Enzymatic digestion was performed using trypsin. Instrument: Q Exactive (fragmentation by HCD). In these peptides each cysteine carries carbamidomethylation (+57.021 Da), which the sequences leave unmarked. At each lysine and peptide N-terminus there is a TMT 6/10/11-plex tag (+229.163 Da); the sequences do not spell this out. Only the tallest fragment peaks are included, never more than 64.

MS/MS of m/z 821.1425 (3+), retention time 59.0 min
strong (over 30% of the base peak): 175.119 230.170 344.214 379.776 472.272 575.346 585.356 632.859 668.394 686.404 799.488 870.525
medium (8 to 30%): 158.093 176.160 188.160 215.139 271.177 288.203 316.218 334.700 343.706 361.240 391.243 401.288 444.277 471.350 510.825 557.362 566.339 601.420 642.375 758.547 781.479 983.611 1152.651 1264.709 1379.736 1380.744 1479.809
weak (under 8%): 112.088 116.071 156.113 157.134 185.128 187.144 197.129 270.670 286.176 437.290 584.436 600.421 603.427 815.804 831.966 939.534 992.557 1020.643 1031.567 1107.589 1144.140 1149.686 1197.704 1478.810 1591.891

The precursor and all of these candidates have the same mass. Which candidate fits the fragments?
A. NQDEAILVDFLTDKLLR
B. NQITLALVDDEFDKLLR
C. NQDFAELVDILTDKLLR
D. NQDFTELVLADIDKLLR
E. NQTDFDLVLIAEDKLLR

It's B: NQITLALVDDEFDKLLR. Matching the b and y ions to the spectrum gives 10 for A, 24 for B, 9 for C, 9 for D and 9 for E.

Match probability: 99%
Peak assignments: y4++ = 379.776, cleaved tag = 230.170, b2 = 472.272, y1 = 175.119, b6 = 870.525, b4 = 686.404, b3 = 585.356, b1 = 344.214, y7++ = 575.346, y8++ = 632.859, b5 = 799.488, b4-H2O = 668.394, a2 = 444.277, b7 = 983.611, y4 = 758.547, a3 = 557.362, y6++ = 510.825, y9 isotope = 1380.744, internal KL = 471.350, a1 = 316.218, y1-NH3 = 158.093, b5-H2O = 781.479, y9 = 1379.736, y7-H2O++ = 566.339, y8 = 1264.709, y10 isotope = 1479.809, y3 = 401.288, internal IT = 215.139, y2 = 288.203, y2-NH3 = 271.177, internal TLA = 286.176, internal IT-CO = 187.144, y10 = 1478.810, y7 = 1149.686, internal KLL = 584.436, internal LA = 185.128, internal IT-H2O = 197.129, y6 = 1020.643, y5++ = 437.290, b9 = 1197.704, y11 = 1591.891, Imm-R-NH3 = 112.088, y12++ = 831.966, internal LA-CO = 157.134